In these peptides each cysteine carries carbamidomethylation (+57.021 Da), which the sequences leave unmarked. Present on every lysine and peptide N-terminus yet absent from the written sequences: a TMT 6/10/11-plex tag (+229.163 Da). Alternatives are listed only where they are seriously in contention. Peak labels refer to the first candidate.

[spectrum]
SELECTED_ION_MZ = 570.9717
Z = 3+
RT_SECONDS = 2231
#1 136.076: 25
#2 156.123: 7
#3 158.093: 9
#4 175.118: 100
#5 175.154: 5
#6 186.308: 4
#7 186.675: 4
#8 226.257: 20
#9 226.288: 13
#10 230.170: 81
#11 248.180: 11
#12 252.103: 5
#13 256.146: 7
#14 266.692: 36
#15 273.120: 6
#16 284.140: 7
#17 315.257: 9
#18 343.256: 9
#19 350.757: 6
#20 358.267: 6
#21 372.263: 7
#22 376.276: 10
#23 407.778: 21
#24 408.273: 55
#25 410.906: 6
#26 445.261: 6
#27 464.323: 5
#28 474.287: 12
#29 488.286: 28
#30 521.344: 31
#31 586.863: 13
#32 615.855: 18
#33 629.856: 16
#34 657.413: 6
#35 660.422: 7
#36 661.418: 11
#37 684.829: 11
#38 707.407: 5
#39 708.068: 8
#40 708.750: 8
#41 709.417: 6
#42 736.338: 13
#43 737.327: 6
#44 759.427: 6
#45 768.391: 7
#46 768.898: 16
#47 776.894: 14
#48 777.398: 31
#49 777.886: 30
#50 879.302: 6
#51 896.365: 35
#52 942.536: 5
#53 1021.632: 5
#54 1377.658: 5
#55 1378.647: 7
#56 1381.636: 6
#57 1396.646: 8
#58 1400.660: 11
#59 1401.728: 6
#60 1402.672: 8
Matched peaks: 175.118 (y1 +R), 736.338 (y5), 896.365 (y6 +C), 684.829 (y8(2+) +KD), 343.256 (b1 +I), 350.757 (b2(2+) +K), 408.273 (b3(2+) +D), 488.286 (b4(2+) +C), 629.856 (b6(2+) +PW), 768.898 (b8(2+) +YD), 158.093 (y1-17), 273.120 (y2-17), 315.257 (a1), 136.076 (imm. Y), 230.170 (whole tag)
Leading candidate: IKDCPWYDR
Confidence: high, 99%
PTMs: only the fixed ones
Formula: C72[13C]8H121N17[15N]2O20S
Error: -1.9 ppm
Share of listed intensity explained: 47%
Backbone bonds with an ion: 6 of 8
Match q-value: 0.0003
Neutral mass: 1709.893 Da

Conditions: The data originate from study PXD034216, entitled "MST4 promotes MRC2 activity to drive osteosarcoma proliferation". The sample originates from Homo sapiens. Recorded for this sample: strain: SaOS-2; material: osteosarcoma cells; tmt mix: MST4 overexpression and empty vector control, three replicates each. Digestion was done with trypsin. Mass spectrometer: Orbitrap Fusion. Fragmentation method: HCD.